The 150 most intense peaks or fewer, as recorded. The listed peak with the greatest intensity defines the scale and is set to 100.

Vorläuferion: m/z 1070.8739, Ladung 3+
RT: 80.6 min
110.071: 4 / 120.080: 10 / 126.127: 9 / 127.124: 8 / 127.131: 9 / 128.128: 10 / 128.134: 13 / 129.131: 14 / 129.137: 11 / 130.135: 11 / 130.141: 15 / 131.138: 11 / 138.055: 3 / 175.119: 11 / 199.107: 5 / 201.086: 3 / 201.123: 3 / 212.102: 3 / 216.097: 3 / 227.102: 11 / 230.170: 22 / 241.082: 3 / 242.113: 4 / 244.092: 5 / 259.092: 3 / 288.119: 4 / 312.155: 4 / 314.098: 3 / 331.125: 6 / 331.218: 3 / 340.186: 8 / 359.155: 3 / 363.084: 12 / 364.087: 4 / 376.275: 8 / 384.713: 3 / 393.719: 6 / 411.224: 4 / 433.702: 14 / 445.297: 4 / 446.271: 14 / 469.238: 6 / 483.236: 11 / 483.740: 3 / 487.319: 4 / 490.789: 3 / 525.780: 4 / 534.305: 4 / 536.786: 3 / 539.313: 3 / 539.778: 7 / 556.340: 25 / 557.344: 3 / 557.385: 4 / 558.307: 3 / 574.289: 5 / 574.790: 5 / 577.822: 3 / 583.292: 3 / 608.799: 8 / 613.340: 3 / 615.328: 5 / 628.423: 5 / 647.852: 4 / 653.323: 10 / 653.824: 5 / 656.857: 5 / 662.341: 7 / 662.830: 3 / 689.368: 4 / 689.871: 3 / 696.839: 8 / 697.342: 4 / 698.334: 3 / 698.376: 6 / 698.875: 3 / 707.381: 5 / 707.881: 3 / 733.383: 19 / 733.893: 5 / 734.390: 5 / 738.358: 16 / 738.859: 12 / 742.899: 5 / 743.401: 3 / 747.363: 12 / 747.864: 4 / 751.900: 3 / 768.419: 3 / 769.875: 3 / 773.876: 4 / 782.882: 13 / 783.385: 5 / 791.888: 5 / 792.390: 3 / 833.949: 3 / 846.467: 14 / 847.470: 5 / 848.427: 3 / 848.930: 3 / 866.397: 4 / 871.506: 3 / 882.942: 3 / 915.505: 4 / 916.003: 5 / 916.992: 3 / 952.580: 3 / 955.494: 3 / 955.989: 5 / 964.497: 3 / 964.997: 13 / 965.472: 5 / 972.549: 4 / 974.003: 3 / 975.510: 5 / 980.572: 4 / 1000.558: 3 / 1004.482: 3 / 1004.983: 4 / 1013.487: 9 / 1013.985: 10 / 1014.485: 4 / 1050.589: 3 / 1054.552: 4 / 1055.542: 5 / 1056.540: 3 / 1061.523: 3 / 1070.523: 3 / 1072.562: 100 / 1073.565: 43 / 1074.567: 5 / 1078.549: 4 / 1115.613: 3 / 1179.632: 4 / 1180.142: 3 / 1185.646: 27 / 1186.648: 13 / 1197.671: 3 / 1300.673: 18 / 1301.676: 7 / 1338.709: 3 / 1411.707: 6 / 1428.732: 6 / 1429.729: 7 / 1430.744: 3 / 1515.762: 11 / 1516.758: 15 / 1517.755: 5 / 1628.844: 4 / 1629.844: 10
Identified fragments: 175.119 (y1), 446.271 (y4), 662.341 (y6), 733.383 (y7), 846.467 (y8), 975.510 (y9), 1072.562 (y10), 536.786 (y10(2+)), 1185.646 (y11), 1300.673 (y12), 1428.732 (y13), 1515.762 (y14), 1628.844 (y15), 331.218 (b1), 487.319 (b2), 866.397 (b5), 433.702 (b5(2+)), 965.472 (b6), 483.236 (b6(2+)), 1078.549 (b7), 539.778 (b7(2+)), 583.292 (b8(2+)), 791.888 (b13(2+)), 848.427 (b14(2+)), 1013.487 (b17(2+)), 1054.552 (y10-18), 1055.542 (y10-17), 1411.707 (y13-17), 556.340 (b3-98), 768.419 (b5-98), 384.713 (b5-98(2+)), 980.572 (b7-98), 1061.523 (b7-17), 490.789 (b7-98(2+)), 534.305 (b8-98(2+)), 574.289 (b8-18(2+)), 577.822 (b9-98(2+)), 613.340 (b10-98(2+)), 653.323 (b10-18(2+)), 656.857 (b11-98(2+)), 696.839 (b11-18(2+)), 707.381 (b12-98(2+)), 747.363 (b12-18(2+)), 742.899 (b13-98(2+)), 782.882 (b13-18(2+)), 882.942 (b15-18(2+)), 964.497 (b17-98(2+)), 1004.482 (b17-18(2+)), 199.107 (internal PE-28), 201.086 (internal EA), 201.123 (internal IS), 216.097 (internal SQ), 227.102 (internal PE), 244.092 (internal QD), 288.119 (internal ASE), 312.155 (internal PDV), 331.125 (internal SQD), 340.186 (internal IPE), 359.155 (internal ASEA), 411.224 (internal PEIA), 230.170 (whole tag), 126.127 (tag reporter), 127.124 (tag reporter), 127.131 (tag reporter), 128.128 (tag reporter), 128.134 (tag reporter), 129.131 (tag reporter), 129.137 (tag reporter), 130.135 (tag reporter), 130.141 (tag reporter), 131.138 (tag reporter), 483.740 (b6(2+)+i), 557.344 (b3-98+i), 574.790 (b8-18(2+)+i), 653.824 (b10-18(2+)+i), 697.342 (b11-18(2+)+i), 707.881 (b12-98(2+)+i), 734.390 (y7+i), 743.401 (b13-98(2+)+i), 747.864 (b12-18(2+)+i), 783.385 (b13-18(2+)+i), 792.390 (b13(2+)+i), 847.470 (y8+i), 848.930 (b14(2+)+i), 1004.983 (b17-18(2+)+i), 1013.985 (b17(2+)+i), 1014.485 (b17(2+)+2i), 1056.540 (y10-17+i), 1073.565 (y10+i), 1074.567 (y10+2i), 1186.648 (y11+i), 1301.676 (y12+i), 1429.729 (y13+i), 1430.744 (y13+2i), 1516.758 (y14+i), 1517.755 (y14+2i)
Best hit: (+229.16)-TRS(+79.97)PDVISSASTALSQDIPEIASEALSR
Probability: 0.99
Chemical formula: C129[13C]4H226N36[15N]O52P
Theoretical neutral mass: 3209.6020 Da
Intensity explained: 76%
Backbone bonds with an ion: 18 of 27
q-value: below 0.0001
Protein: Enhancer of mRNA-decapping protein 4 (Edc4, Q3UJB9)

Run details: The sample material stems from Mus musculus. Recorded for this sample: strain: C57BL/6J; material: quadriceps muscle; extract: TiO2 phosphopeptide enrichment (acetyl-lysine flow-through); sex: female; mixed groups: young, aged, aged + Corylin, pooled reference. The protease used was trypsin. Mass spectrometer: Orbitrap Fusion Lumos.